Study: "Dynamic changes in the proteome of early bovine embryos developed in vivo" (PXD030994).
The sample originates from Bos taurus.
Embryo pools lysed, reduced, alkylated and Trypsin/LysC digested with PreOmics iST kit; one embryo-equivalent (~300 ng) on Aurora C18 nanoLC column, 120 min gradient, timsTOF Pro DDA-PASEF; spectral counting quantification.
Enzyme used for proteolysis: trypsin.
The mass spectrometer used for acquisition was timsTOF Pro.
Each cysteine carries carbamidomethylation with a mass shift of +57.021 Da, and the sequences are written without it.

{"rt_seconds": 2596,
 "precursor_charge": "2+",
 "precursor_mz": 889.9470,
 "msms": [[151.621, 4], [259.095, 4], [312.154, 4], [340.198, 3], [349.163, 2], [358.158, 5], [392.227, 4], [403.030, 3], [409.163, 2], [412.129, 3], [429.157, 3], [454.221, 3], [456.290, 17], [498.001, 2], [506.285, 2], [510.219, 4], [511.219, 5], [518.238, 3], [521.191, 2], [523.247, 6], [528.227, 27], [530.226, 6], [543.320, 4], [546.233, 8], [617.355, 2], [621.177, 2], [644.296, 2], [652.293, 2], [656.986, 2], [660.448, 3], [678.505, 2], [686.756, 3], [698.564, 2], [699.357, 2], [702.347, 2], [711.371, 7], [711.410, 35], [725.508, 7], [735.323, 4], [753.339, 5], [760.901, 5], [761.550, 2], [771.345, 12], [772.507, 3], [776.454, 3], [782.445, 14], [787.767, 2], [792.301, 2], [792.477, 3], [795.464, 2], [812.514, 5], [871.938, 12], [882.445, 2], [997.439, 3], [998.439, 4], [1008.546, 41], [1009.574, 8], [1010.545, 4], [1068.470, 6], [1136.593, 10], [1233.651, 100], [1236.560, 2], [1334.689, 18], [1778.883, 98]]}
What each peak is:
y4 456.290
y5 543.320
y7 711.410
y8 782.445
y10 1008.546
y11 1136.593
y12 1233.651
y13 1334.689
y14 2+ 711.371
y15 2+ 760.901
b2 259.095
b3 358.158
b5 546.233
b7 771.345
b9 997.439
b10 1068.470
b12 1236.560
b5-H2O 528.227
b7-H2O 753.339
a5 518.238
precursor 1778.883
internal-PQPEA 523.247
Possible peptides: {"EEVSTPQPEAPASPALR": "99%"}
Formula: C76H123N21O28
Precursor error: -2.9 ppm
Share of listed intensity explained: 76%
Cleavages seen: 10 of 16
Source protein: 1-aminocyclopropane-1-carboxylate synthase homolog (inactive) like (ACCSL, A0AAA9T1J8)
Observed mass: 1777.879 Da
Order not fixed by the main ion series: P8-E9, P11-A12, P14-R17